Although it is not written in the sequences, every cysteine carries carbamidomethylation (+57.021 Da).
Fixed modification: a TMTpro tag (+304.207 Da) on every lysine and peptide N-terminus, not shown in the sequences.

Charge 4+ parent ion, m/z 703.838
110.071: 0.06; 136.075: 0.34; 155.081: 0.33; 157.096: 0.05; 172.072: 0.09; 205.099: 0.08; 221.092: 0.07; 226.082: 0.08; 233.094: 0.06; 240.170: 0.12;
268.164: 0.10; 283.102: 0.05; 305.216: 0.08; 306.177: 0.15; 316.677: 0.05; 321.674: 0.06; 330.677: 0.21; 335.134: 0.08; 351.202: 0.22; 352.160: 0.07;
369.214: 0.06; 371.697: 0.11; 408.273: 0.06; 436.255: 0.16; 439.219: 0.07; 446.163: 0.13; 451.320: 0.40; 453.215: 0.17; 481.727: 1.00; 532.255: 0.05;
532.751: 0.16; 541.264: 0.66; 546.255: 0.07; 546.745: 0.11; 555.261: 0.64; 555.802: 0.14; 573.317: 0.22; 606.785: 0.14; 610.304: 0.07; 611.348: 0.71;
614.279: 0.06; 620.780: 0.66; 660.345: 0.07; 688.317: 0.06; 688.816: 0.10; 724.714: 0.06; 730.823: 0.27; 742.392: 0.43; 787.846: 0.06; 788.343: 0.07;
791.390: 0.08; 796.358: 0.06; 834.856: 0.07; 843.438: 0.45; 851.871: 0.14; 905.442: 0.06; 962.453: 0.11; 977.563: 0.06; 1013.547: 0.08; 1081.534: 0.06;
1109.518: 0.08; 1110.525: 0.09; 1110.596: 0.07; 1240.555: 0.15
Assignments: 451.320 y1, 611.348 y2, 306.177 y2(2+), 742.392 y3, 371.697 y3(2+), 843.438 y4, 1013.547 y6, 1110.596 y7, 555.802 y7(2+), 436.255 b1, 573.317 b2, 660.345 b3, 330.677 b3(2+), 791.390 b4, 905.442 b5, 453.215 b5(2+), 962.453 b6, 481.727 b6(2+), 1109.518 b7, 555.261 b7(2+), 1240.555 b8, 620.780 b8(2+), 730.823 b10(2+), 787.846 b11(2+), 851.871 b12(2+), 321.674 b3-H2O(2+), 546.255 b7-H2O(2+), 546.745 b7-NH3(2+), 155.081 int(PG), 172.072 int(NG), 205.099 int(GF), 221.092 int(YG), 233.094 int(TM), 268.164 int(PGL), 335.134 int(YGN), 369.214 int(PGLT), 110.071 immonium H, 136.075 immonium Y, 305.216 cleaved tag, 788.343 b11(2+)+i, 1110.525 b7+i
Likeliest peptide: MHSMNGFMYGNQPGLTMCK [high, 99%]
Modified residues: only the fixed ones
Chemical formula: C108[13C]14H192N28[15N]4O33S5
Calculated monoisotopic mass: 2811.3284 Da
Intensity explained: 77%
Backbone bonds with an ion: 16 of 18
Protein match: Ceruloplasmin (CP, P00450)
Residues: 620-638

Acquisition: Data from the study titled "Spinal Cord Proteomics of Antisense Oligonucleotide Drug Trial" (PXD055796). The sample was obtained from Homo sapiens. Conditions of this sample: run type: fraction series; material: spinal cord tissue; extract: high-pH reversed-phase peptide fraction; fraction: 28. Protease used: trypsin. Fragmentation by HCD; spectra measured on Orbitrap Astral.